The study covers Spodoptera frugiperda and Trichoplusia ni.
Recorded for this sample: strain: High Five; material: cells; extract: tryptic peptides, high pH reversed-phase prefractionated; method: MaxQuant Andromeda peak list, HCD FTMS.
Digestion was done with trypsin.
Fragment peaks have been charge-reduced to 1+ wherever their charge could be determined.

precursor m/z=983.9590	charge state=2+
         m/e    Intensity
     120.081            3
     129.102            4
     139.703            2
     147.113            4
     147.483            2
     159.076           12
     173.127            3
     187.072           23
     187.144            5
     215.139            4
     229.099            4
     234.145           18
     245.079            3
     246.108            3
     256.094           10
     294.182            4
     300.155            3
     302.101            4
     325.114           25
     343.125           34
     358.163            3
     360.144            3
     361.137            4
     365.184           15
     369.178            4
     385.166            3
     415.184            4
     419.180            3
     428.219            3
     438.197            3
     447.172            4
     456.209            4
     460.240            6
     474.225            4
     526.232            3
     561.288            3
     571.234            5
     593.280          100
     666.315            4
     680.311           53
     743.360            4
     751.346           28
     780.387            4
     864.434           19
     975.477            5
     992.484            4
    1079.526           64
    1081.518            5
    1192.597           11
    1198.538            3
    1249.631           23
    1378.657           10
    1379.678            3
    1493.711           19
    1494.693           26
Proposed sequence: DASSIDEGISQLASPMMSK, near certain, 99%
Mods: none; Molecular formula: C80H135N21O32S2; Mass error: +0.6 ppm; Intensity explained: 81%; Backbone bonds with an ion: 15 of 18; Species: Trichoplusia ni; Neutral mass: 1965.903 Da
Peaks accounted for: y1 +K (147.113), y2 +S (234.145), y3 +M (365.184), y5 +PM (593.280), y6 +S (680.311), y7 +A (751.346), y8 +L (864.434), y9 +Q (992.484), y10 +S (1079.526), y11 +I (1192.597), y12 +G (1249.631), y13 +E (1378.657), y14 +D (1493.711), b2 +DA (187.072), b4 +SS (361.137), b5 +I (474.225), y1-H2O (129.102), y9-NH3 (975.477), b3-H2O (256.094), b4-H2O (343.125), b5-H2O (456.209), b6-H2O (571.234), b12-H2O (1198.538), a2 (159.076), a3 (246.108), int(PM) (229.099), int(DE) (245.079), int(EGI) (300.155), int(DEG) (302.101), int(IDE) (358.163), int(PMM) (360.144), int(IDEG) (415.184), int(SPMM) (447.172)